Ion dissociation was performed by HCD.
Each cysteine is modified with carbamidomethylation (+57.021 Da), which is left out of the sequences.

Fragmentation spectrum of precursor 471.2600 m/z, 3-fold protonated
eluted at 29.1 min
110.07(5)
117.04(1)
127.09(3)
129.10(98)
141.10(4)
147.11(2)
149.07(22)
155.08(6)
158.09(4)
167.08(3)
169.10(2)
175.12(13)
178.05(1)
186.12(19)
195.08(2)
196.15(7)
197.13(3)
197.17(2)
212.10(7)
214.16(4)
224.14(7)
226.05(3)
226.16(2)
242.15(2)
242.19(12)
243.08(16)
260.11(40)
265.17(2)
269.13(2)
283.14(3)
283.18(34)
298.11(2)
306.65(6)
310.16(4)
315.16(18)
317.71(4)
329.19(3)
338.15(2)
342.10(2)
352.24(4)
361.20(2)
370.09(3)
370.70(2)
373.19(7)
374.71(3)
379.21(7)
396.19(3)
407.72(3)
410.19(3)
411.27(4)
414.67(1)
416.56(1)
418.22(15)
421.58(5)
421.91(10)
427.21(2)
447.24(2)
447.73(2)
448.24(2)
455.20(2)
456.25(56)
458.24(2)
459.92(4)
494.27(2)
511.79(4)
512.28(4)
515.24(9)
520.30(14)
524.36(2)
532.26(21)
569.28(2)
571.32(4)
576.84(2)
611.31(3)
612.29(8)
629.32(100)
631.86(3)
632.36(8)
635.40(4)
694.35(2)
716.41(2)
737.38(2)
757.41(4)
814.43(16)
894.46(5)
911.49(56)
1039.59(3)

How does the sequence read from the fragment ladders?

Taking the precursor at m/z 471.2600 with its charge of 3+, we get a neutral mass of 1410.758 Da.

y ions: C-terminus first, starting mass water plus a proton (19.018):
y1 175.12: +156.10 = R
y2 361.20: +186.08 = W
y3 418.22: +57.02 = G
y4 532.26: +114.04 = N
y5 629.32: +97.06 = P
y6 757.41: +128.09 = K
y7 814.43: +57.02 = G
y8 911.49: +97.06 = P
y9 1039.59: +128.10 = K
Beyond the last y ion, up to the whole peptide (MH+): 372.18 = a mass that would fit W + W

b series read N-terminus first; origin at a proton (1.007):
b2 260.11: +259.10 = a mass that would fit C(+57.02) + V, or M + Q
b3 373.19: +113.08 = L/I

Partial sequence: <259.10>LKPGKPNGWR. L is written for L/I.

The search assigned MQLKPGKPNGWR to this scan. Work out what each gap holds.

259.10 = MQ (calculated 259.099)
Peptide mass: 1410.755 Da (calculated).

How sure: 0.99
Matched peaks: 127.09 int PG-CO, 155.08 int PG, 158.09 y1-NH3, 175.12 y1, 186.12 int GK, 212.10 int PN, 214.16 int QL-CO, 226.16 int KP, 242.15 int QL, 242.19 int LK, 243.08 b2-NH3, 260.11 b2, 269.13 int PNG, 283.18 int KPG, 306.65 y5-NH3++, 315.16 y5++, 361.20 y2, 370.70 y6-NH3++, 373.19 b3, 379.21 y6++, 407.72 y7++, 411.27 int KPGK, 418.22 y3, 447.73 y8-NH3++, 448.24 y8-NH3++ isotope, 455.20 int PNGW, 456.25 y8++, 494.27 int PGKPN, 515.24 y4-NH3, 520.30 y9++, 532.26 y4, 576.84 y10++, 612.29 y5-NH3, 629.32 y5, 632.36 y11-NH3++, 757.41 y6, 814.43 y7, 894.46 y8-NH3, 911.49 y8, 1039.59 y9